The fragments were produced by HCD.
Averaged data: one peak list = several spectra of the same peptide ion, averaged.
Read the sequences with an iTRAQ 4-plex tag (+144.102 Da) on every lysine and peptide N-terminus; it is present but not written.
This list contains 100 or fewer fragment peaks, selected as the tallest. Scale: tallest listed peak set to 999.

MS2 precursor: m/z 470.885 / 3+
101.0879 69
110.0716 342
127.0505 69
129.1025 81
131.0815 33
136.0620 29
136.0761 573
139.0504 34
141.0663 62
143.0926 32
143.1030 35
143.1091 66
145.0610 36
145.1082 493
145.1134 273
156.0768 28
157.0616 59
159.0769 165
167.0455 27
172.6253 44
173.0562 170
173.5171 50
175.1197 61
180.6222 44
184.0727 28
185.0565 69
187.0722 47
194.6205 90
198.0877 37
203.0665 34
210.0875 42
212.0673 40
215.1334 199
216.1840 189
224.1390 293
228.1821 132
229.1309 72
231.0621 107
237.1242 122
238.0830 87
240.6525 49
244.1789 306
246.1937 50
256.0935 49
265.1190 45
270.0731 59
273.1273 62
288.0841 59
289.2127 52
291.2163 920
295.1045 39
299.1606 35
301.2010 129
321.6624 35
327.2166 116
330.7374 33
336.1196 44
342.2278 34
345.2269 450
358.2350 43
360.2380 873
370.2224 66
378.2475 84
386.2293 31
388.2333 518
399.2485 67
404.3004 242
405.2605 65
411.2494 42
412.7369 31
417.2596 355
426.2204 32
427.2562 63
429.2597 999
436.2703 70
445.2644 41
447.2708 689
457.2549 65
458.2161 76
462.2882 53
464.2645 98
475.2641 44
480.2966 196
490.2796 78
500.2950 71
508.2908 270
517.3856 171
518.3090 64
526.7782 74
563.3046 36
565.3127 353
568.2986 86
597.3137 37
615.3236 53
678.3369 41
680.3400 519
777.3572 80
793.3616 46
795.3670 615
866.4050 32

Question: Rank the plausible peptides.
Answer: VTYGDDASS(ph)K (prob. 98%)

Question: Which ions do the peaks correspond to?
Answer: internal AS-CO at 131.0815, immonium Y at 136.0761, internal AS-H2O at 141.0663, internal GD-CO at 145.0610, cleaved tag at 145.1082, internal AS at 159.0769, internal GD at 173.0562, y2-H3PO4^2 at 180.6222, internal DA at 187.0722, internal DD-CO at 203.0665, a1 at 216.1840, y3-H3PO4^2 at 224.1390, internal DD at 231.0621, internal TY-CO at 237.1242, b1 at 244.1789, internal TY at 265.1190, y3^2 at 273.1273, internal GDD at 288.0841, y1 at 291.2163, b2-H2O at 327.2166, internal YGD at 336.1196, b2 at 345.2269, y2-H3PO4 at 360.2380, y3-H3PO4 at 447.2708, y2 at 458.2161, a3 at 480.2966, b3-H2O at 490.2796, b3 at 508.2908, y4-H3PO4 at 518.3090, b4 at 565.3127, b5 at 680.3400, b6-H2O at 777.3572, b6 at 795.3670, b7 at 866.4050

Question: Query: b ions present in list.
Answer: b1, b2, b3, b4, b5, b6 and b7.

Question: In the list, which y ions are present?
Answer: y1, y2 and y3.